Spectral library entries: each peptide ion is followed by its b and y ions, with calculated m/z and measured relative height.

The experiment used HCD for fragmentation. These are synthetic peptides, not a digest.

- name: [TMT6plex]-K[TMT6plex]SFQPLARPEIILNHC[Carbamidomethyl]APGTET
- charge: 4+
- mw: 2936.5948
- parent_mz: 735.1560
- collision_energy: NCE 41
#m/z	相対強度	帰属
120.066	6	y1+
249.108	3	y2+
294.218	2	b1++
337.734	6	b2++
350.156	3	y3+
411.268	13	b3++
462.959	5	b8+++
475.297	42	b4++
495.310	2	b9+++
504.230	39	y5+
538.324	20	b10+++
575.267	3	y6+
576.019	16	b11+++
580.366	14	b6++
587.428	10	b1+
613.713	46	b12+++
615.884	10	b7++
651.408	50	b13+++
689.422	100	b14+++
693.935	10	b8++
735.109	14	b15+++
806.982	25	b10++
821.529	3	b3+
863.524	26	b11++
920.066	40	b12++
949.587	10	b4+
976.609	29	b13++
1033.630	84	b14++
1102.159	5	b15++
1230.761	3	b7+
END

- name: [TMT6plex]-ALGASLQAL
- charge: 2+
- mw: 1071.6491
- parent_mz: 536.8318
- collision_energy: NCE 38
#m/z	相対強度	帰属
132.102	15	y1+
203.139	14	y2+
301.207	7	b1+
414.291	9	b2+
471.313	12	b3+
542.350	33	b4+
629.382	100	b5+
742.466	30	b6+
870.525	11	b7+
END

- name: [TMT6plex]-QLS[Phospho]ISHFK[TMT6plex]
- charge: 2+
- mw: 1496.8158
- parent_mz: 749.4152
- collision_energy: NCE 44
#m/z	相対強度	帰属
358.229	100	b1+
376.276	63	y1+
471.313	21	b2+
523.344	54	y2+
660.403	21	y3+
747.435	21	y4+
860.519	4	y5+
END

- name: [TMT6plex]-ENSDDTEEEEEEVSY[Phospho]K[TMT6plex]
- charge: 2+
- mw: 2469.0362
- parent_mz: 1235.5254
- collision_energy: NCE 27
#m/z	相対強度	帰属
359.213	20	b1+
376.276	35	y1+
473.256	13	b2+
560.288	9	b3+
619.305	21	y2+
675.315	74	b4+
706.337	64	y3+
790.342	100	b5+
805.406	33	y4+
934.448	20	y5+
1020.432	22	b7+
1063.491	19	y6+
1149.474	24	b8+
1192.534	17	y7+
1278.517	18	b9+
1321.576	19	y8+
1407.560	18	b10+
1450.619	10	y9+
1536.602	9	b11+
1665.645	14	b12+
1680.709	41	y11+
1764.713	11	b13+
1795.736	26	y12+
END

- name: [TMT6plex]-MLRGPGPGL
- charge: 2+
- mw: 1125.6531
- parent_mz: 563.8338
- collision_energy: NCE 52
#m/z	相対強度	帰属
132.102	4	y1+
189.123	8	y2+
286.176	84	y3+
343.198	23	y4+
344.212	4	b4++
361.211	100	b1+
392.739	1	b5++
421.249	2	b6++
440.250	22	y5+
474.295	37	b2+
497.272	11	y6+
630.396	2	b3+
653.373	6	y7+
766.457	3	y8+
END

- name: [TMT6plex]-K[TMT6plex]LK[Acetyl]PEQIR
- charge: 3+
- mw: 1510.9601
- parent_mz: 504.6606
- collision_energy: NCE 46
#m/z	相対強度	帰属
175.119	89	y1+
288.203	12	y2+
294.218	38	b1++
321.682	1	y5++
350.760	24	b2++
416.262	30	y3+
435.812	100	b3++
484.339	5	b4++
545.304	6	y4+
548.860	25	b5++
587.428	16	b1+
612.889	5	b6++
642.357	47	y5+
700.512	5	b2+
812.462	11	y6+
870.618	6	b3+
925.547	12	y7+
1096.713	1	b5+
END

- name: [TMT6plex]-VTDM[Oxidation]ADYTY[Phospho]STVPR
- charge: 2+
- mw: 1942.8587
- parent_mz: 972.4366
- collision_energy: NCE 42
#m/z	相対強度	帰属
175.119	40	y1+
272.172	100	y2+
329.239	58	b1+
371.240	19	y3+
430.286	18	b2+
472.288	12	y4+
545.313	76	b3+
559.320	9	y5+
692.349	4	b4+
763.386	2	b5+
802.349	13	y6+
878.413	7	b6+
903.397	5	y7+
1041.476	2	b7+
1066.460	21	y8+
1181.487	4	y9+
1252.525	6	y10+
END

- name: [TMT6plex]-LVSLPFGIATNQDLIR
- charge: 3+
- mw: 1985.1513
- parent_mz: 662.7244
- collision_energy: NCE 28
#m/z	相対強度	帰属
175.119	14	y1+
401.287	8	y3+
430.235	8	y7++
465.754	9	y8++
516.314	13	y4+
529.355	21	b3+
642.439	100	b4+
644.373	11	y5+
672.867	8	y12++
758.416	29	y6+
859.463	66	y7+
886.560	19	b6+
930.500	64	y8+
943.581	84	b7+
1043.584	7	y9+
1056.666	14	b8+
1100.606	13	y10+
1247.674	8	y11+
END

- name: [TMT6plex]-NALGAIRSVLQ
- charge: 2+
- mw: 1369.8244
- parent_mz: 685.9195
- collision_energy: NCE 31
#m/z	相対強度	帰属
147.076	26	y1+
260.160	29	y2+
344.213	37	b1+
415.250	37	b2+
446.261	1	y4+
463.293	26	b7++
506.809	12	b8++
528.334	34	b3+
556.343	32	b9++
585.356	11	b4+
602.362	7	y5+
612.885	100	b10++
656.393	22	b5+
715.446	5	y6+
769.477	14	b6+
786.483	5	y7+
843.505	27	y8+
956.589	22	y9+
1027.626	15	y10+
1111.678	3	b9+
1224.763	7	b10+
END

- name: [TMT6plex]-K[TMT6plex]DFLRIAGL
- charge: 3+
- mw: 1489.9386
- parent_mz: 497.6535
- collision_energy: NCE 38
#m/z	相対強度	帰属
132.102	22	y1+
189.123	31	y2+
260.160	5	y3+
294.218	8	b1++
351.731	100	b2++
373.245	4	y4+
425.265	35	b3++
481.807	23	b4++
529.346	6	y5+
559.858	3	b5++
642.430	4	y6+
651.919	1	b7++
680.429	1	b8++
789.498	21	y7+
904.525	5	y8+
END